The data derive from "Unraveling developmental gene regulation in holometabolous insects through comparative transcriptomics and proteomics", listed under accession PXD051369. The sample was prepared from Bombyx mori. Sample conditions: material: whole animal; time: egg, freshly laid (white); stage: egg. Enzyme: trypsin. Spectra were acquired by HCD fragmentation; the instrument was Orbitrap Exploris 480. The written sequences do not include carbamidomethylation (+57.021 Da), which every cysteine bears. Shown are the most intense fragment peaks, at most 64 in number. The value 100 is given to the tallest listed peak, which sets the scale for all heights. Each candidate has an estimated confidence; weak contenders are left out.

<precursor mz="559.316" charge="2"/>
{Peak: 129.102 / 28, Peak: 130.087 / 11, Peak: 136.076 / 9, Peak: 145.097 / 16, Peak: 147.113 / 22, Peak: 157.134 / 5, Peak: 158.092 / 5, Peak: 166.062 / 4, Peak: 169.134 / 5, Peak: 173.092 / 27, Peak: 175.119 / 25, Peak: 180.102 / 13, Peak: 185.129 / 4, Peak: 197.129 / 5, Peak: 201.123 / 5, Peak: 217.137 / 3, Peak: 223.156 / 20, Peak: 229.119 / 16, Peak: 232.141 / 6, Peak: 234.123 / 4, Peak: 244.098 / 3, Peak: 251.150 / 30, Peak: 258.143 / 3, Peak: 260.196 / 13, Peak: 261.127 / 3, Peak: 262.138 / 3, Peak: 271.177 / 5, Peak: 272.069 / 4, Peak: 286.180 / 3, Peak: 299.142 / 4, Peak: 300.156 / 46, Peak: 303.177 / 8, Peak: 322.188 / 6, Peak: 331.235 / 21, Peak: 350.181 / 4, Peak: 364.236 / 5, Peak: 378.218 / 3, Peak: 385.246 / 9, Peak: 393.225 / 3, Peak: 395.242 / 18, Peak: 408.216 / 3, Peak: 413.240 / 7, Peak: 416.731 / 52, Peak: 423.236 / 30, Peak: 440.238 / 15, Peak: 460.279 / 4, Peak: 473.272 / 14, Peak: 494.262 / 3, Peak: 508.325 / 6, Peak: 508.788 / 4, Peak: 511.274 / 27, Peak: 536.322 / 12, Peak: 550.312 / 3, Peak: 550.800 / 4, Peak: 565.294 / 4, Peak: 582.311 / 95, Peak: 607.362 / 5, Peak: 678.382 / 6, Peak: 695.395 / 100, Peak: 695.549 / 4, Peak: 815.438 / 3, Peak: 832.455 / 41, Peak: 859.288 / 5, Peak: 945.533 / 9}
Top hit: TALHLAAHAGR
Est. probability: 0.99
Molecular formula: C48H80N18O13
Intensity explained: 68%
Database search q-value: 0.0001
Precursor neutral mass: 1116.617 Da
Order taken from the database: none
Peak labels:
145.097	a2
157.134	int(AL-CO)
158.092	y1-NH3
173.092	b2
175.119	y1
185.129	int(AL)
223.156	int(LH-CO)
232.141	y2
251.150	int(LH)
286.180	b3
303.177	y3
322.188	int(ALH)
364.236	int(LHL)
393.225	int(HLAA)
395.242	a4
408.216	y8-NH3++
416.731	y8++
423.236	b4
440.238	y4
473.272	y9++
508.325	a5
508.788	y10++
511.274	y5
536.322	b5
550.312	precursor-H2O++
550.800	precursor-NH3++
582.311	y6
607.362	b6
695.395	y7
832.455	y8
945.533	y9